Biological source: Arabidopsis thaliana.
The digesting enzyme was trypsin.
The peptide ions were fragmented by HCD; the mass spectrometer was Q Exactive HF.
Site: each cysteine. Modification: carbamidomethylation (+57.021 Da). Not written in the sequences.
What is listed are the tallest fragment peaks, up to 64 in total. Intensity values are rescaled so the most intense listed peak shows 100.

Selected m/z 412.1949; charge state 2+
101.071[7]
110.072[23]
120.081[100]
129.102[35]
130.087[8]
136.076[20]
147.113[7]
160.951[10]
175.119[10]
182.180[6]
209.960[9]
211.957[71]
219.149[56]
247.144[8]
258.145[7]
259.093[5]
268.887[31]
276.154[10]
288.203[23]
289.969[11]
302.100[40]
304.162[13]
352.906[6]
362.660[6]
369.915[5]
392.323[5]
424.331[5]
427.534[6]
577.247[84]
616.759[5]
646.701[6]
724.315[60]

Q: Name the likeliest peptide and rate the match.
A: VFGDEEK (95%)

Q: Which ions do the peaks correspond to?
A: imm. F at 120.081, y1-18 at 129.102, y1-17 at 130.087, y1 at 147.113, a2 at 219.149, b2 at 247.144, y2-18 at 258.145, internal EE at 259.093, y2 at 276.154, internal GDE at 302.100, b3 at 304.162, y6^2 at 362.660, y5 at 577.247, y6 at 724.315

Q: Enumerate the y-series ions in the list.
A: y1, y2, y5 and y6.

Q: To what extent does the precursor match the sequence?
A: The deviation from the calculated m/z of 412.1953 is -0.9 ppm.

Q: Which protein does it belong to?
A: Patellin-6 (PATL6, Q9SCU1), residues 162 to 168; the same sequence is also encoded elsewhere (other genes: 1).